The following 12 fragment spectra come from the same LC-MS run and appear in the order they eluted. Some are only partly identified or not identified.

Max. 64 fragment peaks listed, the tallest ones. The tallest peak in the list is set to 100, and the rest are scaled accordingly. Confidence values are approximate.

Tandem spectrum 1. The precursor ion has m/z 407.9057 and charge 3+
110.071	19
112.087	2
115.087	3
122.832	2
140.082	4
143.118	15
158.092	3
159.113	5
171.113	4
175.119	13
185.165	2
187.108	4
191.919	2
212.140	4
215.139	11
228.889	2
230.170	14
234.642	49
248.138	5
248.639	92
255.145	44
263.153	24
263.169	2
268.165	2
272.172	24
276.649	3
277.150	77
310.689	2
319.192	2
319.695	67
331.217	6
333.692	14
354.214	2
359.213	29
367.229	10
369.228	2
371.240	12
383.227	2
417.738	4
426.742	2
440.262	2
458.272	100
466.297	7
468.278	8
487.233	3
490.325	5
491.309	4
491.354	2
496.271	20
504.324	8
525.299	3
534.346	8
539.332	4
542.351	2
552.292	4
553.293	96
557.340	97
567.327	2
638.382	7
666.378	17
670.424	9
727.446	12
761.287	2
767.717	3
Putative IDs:
1. [+229.1629]-TTTMVSVPR isolated at M+1 (probable)
Modifications: a TMT 6/10/11-plex tag on the N-terminus | Theoretical neutral mass: 1219.6797 Da | Explained intensity: 32% | Bonds covered: 6 of 8
Fragment ions: imm R-NH3 112.09, y1-NH3 158.09, y1 175.12, whole tag 230.17, y2-NH3 255.15, y2 272.17, b1 331.22, y3-NH3 354.21, y3 371.24, internal VSVP 383.23, y4-H2O 440.26, y4 458.27, y5-H2O 539.33, y5 557.34

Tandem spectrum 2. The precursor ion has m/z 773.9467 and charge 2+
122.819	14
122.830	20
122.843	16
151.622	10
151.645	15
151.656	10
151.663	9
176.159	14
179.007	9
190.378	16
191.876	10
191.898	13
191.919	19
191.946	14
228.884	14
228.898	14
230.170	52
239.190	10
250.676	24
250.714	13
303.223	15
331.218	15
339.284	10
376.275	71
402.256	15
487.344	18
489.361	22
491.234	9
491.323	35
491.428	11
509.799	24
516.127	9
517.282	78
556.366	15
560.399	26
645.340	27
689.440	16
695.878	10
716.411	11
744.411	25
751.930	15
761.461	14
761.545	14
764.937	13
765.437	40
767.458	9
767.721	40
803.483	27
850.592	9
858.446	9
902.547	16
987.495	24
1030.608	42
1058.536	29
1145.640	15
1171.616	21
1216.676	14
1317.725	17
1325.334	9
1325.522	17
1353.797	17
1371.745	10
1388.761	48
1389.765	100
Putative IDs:
1. [+229.1629]-TADQVNEAIK[+229.1629] (secure)
Modifications: a TMT 6/10/11-plex tag on the N-terminus and a TMT 6/10/11-plex tag on K10 | Theoretical neutral mass: 1545.8768 Da | Explained intensity: 46% | Bonds covered: 9 of 9 | Protein match: Glyceraldehyde-3-phosphate dehydrogenase (gap, A0A0E3CRJ7) | Protein positions: 259-268 | Organism: Lacticaseibacillus rhamnosus | Termini: one end was not made by the enzyme
Fragment ions: whole tag 230.17, a1 303.22, b1 331.22, y1 376.28, b2 402.26, y2 489.36, b3 517.28, y3 560.40, b4 645.34, y4 689.44, a5 716.41, b5 744.41, precursor-H2O++ 764.94, precursor-NH3++ 765.44, y5 803.48, b6 858.45, y6 902.55, b7 987.50, y7 1030.61, b8 1058.54, y8 1145.64, b9 1171.62, y9 1216.68

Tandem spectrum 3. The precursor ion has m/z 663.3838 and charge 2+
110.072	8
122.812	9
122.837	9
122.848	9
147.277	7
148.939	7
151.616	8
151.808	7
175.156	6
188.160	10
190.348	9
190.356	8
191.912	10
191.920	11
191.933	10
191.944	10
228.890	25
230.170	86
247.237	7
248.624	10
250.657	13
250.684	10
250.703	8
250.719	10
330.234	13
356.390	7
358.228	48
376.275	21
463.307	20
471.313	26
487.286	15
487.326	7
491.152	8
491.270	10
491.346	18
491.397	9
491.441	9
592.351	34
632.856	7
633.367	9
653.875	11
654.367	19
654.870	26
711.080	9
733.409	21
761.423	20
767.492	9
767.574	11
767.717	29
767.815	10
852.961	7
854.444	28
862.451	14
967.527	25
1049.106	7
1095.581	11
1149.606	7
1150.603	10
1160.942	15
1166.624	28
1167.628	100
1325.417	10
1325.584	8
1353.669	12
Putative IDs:
1. [+229.1629]-QIFDESK[+229.1629] isolated at M+1 (probable)
Modifications: a TMT 6/10/11-plex tag on the N-terminus and a TMT 6/10/11-plex tag on K7 | Theoretical neutral mass: 1323.7440 Da | Explained intensity: 39% | Bonds covered: 5 of 6 | Protein match: Beta-glucuronidase (uidA, A0A7Y7QF62) | Protein positions: 429-435 | Organism: Lacticaseibacillus rhamnosus
Fragment ions: whole tag 230.17, a1 330.23, b1 358.23, y1 376.28, y2 463.31, b2 471.31, y3 592.35, precursor-H2O++ 653.88, precursor-NH3++ 654.37, precursor-NH3++ 13C 654.87, b4 733.41, y5 854.44, b5 862.45, y6 967.53

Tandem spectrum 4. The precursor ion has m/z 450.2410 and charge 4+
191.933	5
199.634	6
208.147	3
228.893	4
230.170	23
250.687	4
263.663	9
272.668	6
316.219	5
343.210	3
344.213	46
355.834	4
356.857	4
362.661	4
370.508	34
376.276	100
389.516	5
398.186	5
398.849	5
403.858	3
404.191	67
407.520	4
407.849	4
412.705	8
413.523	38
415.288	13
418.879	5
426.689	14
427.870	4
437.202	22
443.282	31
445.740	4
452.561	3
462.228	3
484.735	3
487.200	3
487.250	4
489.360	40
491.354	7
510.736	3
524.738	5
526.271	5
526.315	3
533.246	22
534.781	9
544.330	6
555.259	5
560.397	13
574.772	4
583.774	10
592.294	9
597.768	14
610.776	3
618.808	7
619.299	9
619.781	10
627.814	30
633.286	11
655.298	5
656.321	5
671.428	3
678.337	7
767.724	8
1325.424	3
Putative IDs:
1. [+229.1629]-NVTADQVNEAIK[+229.1629], carrying a calcium ion in place of two protons (+37.947 Da) at an undetermined site (probable)
Protein match: Glyceraldehyde-3-phosphate dehydrogenase (gap, A0A0E3CRJ7) | Protein positions: 257-268 | Organism: Lacticaseibacillus rhamnosus
Fragment ions: whole tag 230.17, a1 316.22, b1 344.21, y1 376.28, y5-NH3++ 412.71, a2 415.29, b2 443.28, precursor-H2O++++ 445.74, y2 489.36, y7-NH3++ 526.27, b3-H2O 526.32, y7++ 534.78, b3 544.33, y3 560.40, y8++ 592.29, y9-H2O++ 618.81, y9-NH3++ 619.30, y9++ 627.81, y10++ 678.34

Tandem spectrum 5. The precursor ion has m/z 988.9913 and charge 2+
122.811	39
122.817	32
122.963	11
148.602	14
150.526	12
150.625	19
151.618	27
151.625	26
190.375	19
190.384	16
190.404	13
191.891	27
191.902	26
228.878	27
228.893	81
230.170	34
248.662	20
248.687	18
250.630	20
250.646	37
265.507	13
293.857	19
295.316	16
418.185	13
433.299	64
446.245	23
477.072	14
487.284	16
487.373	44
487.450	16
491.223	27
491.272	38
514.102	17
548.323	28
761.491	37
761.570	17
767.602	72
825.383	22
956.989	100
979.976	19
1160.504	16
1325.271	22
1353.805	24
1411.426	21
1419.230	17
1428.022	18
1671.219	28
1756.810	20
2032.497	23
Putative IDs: unassigned

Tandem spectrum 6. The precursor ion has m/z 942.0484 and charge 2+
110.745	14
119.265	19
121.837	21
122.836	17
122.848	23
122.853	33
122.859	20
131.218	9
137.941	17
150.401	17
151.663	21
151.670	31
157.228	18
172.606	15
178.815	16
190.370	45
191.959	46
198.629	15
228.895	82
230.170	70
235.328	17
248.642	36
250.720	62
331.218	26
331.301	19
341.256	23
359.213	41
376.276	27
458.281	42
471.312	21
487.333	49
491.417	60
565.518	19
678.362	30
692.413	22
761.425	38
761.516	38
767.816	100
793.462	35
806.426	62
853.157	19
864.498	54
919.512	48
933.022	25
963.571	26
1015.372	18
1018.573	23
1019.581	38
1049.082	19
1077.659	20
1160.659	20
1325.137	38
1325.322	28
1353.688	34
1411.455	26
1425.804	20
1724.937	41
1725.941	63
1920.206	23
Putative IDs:
1. [+229.1629]-EVGYQLVATSGTAK[+229.1629] isolated at M+1 (probable)
Modifications: a TMT 6/10/11-plex tag on the N-terminus and a TMT 6/10/11-plex tag on K14 | Theoretical neutral mass: 1881.0613 Da | Explained intensity: 30% | Bonds covered: 9 of 13 | Protein match: Carbamoyl phosphate synthase large chain (carB, A0A5P5ZBW6) | Protein positions: 959-972 | Organism: Lacticaseibacillus rhamnosus
Fragment ions: whole tag 230.17, a1 331.22, b1 359.21, y1 376.28, b2 458.28, b4 678.36, y5 692.41, y6 793.46, b5 806.43, y7 864.50, b6 919.51, precursor-NH3++ 933.02, y8 963.57, b7 1018.57, b7 13C 1019.58

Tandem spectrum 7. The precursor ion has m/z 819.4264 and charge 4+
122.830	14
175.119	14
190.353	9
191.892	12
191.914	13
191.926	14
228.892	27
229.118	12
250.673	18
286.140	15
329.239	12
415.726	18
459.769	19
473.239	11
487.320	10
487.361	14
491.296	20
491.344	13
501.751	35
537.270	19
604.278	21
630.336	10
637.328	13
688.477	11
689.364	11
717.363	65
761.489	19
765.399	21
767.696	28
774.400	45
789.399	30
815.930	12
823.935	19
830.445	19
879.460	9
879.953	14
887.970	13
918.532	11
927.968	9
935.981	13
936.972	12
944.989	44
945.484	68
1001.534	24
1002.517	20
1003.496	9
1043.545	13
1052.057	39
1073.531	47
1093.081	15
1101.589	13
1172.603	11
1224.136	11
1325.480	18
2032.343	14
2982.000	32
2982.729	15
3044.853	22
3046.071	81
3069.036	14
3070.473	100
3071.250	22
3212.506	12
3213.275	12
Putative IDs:
1. [+229.1629]-DDSGILDGAVTLNQVTSTPQN[+0.9840]DDK[+229.1629]RR (probable)
2. [+229.1629]-DDSGILDGAVTLNQVTSTPQ[+0.9840]NDDK[+229.1629]RR (outside chance)
Modifications: a TMT 6/10/11-plex tag on the N-terminus, deamidation on N21 and a TMT 6/10/11-plex tag on K24 | Theoretical neutral mass: 3273.6843 Da | Explained intensity: 44% | Bonds covered: 14 of 25 | Protein match: Iron-sulfur cluster biosynthesis family protein (BWR10_13745, A0A2A5L652) | Protein positions: 98-123 | Organism: Lacticaseibacillus rhamnosus
Fragment ions for the leading candidate: y1 175.12, internal LD 229.12, internal LDG 286.14, y5++ 459.77, b4 604.28, y14+++ 630.34, y3 688.48, a5 689.36, b5 717.36, y11-H2O++ 765.40, y11++ 774.40, y12++ 823.94, b6 830.45, y13-NH3++ 879.46, y13++ 887.97, y5 918.53, y14-H2O++ 935.98, y14++ 944.99, b7 945.48, y15++ 1001.53, y16-NH3++ 1043.55, y16++ 1052.06, b9 1073.53, y17-NH3++ 1093.08, y17++ 1101.59, b10 1172.60

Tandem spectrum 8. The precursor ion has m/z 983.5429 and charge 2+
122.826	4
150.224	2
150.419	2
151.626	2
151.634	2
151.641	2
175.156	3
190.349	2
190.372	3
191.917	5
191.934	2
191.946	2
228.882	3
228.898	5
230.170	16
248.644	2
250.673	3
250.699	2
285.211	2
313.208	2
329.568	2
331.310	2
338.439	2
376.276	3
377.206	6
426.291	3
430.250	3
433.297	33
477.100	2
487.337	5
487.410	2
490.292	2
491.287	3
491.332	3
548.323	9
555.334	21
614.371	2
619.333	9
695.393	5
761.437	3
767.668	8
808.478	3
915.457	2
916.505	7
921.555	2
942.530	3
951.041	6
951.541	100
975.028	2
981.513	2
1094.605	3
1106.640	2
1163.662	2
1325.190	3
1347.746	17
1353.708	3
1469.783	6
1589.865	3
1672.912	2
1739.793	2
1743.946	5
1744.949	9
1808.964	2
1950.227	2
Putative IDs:
1. [+229.1629]-M[+15.9949]LEPSGGQILFN[+0.9840]GK[+229.1629] (secure)
Modifications: a TMT 6/10/11-plex tag on the N-terminus, oxidation on M1, deamidation on N12 and a TMT 6/10/11-plex tag on K14 | Theoretical neutral mass: 1965.0647 Da | Explained intensity: 65% | Bonds covered: 11 of 13
Fragment ions: whole tag 230.17, y1 376.28, b1 377.21, b2-CH4SO 426.29, y2 433.30, b2 490.29, y3 548.32, b3-CH4SO 555.33, b3 619.33, y4 695.39, y5 808.48, y6 921.56, precursor-CH4SO++ 951.54, precursor-NH3++ 975.03, b9-CH4SO 1094.61, y8 1106.64, y9 1163.66, y11 1347.75, b12-CH4SO 1469.78, y13 1589.87

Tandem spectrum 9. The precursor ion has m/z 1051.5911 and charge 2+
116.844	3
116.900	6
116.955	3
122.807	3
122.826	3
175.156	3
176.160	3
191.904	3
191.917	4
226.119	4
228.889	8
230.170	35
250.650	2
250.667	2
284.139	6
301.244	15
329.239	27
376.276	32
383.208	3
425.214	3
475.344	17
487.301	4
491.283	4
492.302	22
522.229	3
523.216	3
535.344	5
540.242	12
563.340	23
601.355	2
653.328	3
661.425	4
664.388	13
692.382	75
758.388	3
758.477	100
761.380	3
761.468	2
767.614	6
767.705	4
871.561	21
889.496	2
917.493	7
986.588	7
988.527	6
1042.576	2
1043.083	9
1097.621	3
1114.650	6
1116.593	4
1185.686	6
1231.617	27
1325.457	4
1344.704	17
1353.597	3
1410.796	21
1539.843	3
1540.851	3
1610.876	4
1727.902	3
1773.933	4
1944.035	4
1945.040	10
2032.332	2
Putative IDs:
1. [+229.1629]-VYAEPQAQN[+0.9840]IPWVK[+229.1629] (secure)
Modifications: a TMT 6/10/11-plex tag on the N-terminus, deamidation on N9 and a TMT 6/10/11-plex tag on K14 | Theoretical neutral mass: 2101.1614 Da | Explained intensity: 84% | Bonds covered: 12 of 13 | Protein match: Glyceraldehyde-3-phosphate dehydrogenase (gap, A0A0E3CRJ7) | Protein positions: 78-91 | Organism: Lacticaseibacillus rhamnosus
Fragment ions: internal PQ 226.12, whole tag 230.17, internal PW 284.14, a1 301.24, b1 329.24, y1 376.28, internal PWV 383.21, internal PQAQ 425.21, y2 475.34, b2 492.30, a3 535.34, internal PQAQN[+0.9840] 540.24, b3 563.34, internal PQAQN[+0.9840]I 653.33, y3 661.43, a4 664.39, b4 692.38, y4 758.48, y5 871.56, a6 889.50, b6 917.49, y6 986.59, b7 988.53, precursor-H2O++ 1042.58, precursor-NH3++ 1043.08, y7-NH3 1097.62, y7 1114.65, b8 1116.59, y8 1185.69, b9 1231.62, b10 1344.70, y10 1410.80, y11 1539.84, y11 13C 1540.85, y12 1610.88, y13 1773.93

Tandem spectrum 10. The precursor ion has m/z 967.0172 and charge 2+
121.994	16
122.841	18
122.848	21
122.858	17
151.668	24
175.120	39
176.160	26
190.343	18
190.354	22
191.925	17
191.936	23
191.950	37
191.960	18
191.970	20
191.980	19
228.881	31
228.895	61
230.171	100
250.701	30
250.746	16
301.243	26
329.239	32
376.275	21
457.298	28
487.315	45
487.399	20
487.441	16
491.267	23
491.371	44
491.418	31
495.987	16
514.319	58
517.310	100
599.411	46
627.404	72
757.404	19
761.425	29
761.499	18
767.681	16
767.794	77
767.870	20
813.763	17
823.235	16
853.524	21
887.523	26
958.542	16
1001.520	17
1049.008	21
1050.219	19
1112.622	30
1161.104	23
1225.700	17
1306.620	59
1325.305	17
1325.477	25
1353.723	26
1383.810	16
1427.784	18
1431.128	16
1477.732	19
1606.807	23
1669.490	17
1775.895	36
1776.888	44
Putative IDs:
1. [+229.1629]-VGAGLPYWMPN[+0.9840]GATIR (favoured)
Fragment ions: y1 175.12, whole tag 230.17, a1 301.24, b1 329.24, b3 457.30, b4 514.32, y5 517.31, a5 599.41, b5 627.40, b7 887.52, y11 1306.62

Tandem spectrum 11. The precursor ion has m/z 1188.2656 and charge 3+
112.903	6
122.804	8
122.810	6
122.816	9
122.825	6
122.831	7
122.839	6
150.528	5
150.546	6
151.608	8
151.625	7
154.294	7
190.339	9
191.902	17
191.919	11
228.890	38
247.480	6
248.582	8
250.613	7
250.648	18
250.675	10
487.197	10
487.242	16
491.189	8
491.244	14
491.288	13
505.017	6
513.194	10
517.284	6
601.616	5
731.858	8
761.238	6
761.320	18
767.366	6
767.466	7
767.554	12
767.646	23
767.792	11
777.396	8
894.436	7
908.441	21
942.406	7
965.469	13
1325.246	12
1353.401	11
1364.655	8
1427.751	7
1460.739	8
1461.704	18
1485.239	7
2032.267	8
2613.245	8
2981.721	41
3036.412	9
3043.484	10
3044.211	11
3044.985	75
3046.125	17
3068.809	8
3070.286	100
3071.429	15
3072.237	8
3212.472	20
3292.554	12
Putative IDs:
1. [+229.1629]-SAEM[+15.9949]IMGPQDDIATVALLPN[+0.9840]EGPEDFQAK[+229.1629] (uncertain)
2. [+229.1629]-SAEM[+15.9949]IMGPQDDIATVALLPNEGPEDFQ[+0.9840]AK[+229.1629] (outside chance)
Fragment ions for the leading candidate: b3 517.28, b5 777.40, b6 908.44, b7 965.47, y10 1364.66, y11 1461.70

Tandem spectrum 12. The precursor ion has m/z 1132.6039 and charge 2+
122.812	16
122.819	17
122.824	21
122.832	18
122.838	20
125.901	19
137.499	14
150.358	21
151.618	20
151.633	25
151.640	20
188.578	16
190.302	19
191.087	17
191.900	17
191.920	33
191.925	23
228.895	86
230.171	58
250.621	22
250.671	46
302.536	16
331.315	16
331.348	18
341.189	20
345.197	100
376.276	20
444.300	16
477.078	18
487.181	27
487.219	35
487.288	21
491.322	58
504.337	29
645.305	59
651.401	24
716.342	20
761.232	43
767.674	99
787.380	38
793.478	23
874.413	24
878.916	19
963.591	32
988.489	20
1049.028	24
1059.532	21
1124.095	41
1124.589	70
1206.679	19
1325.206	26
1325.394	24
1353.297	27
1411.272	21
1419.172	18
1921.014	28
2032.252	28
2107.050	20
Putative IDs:
1. [+229.1629]-N[+0.9840]ANDAASIANEVAAAFQK[+229.1629] (probable)
Modifications: a TMT 6/10/11-plex tag on the N-terminus, deamidation on N1 and a TMT 6/10/11-plex tag on K18 | Theoretical neutral mass: 2263.1850 Da | Explained intensity: 33% | Bonds covered: 11 of 17
Fragment ions: whole tag 230.17, b1 345.20, y1 376.28, y2 504.34, b4 645.31, y3 651.40, b5 716.34, b6 787.38, y5 793.48, b7 874.41, y7 963.59, precursor-NH3++ 1124.10, precursor-NH3++ 13C 1124.59, y9 1206.68

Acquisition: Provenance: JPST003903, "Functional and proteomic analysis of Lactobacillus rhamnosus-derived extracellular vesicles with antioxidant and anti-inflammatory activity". Sample organism: Lacticaseibacillus rhamnosus. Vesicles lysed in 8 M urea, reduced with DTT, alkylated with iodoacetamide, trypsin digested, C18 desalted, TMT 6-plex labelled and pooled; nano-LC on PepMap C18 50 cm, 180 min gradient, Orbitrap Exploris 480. Sample conditions: strain: BS-Pro-8 (KCTC 15876BP); material: bacterial vesicles (extracellular vesicles and cell-derived vesicles, pooled); method: TMT 6-plex, nano-LC C18, Orbitrap Exploris 480; tmt channels: extracellular vesicles and cell-derived vesicles. Digest: trypsin. The peptide ions were fragmented by HCD.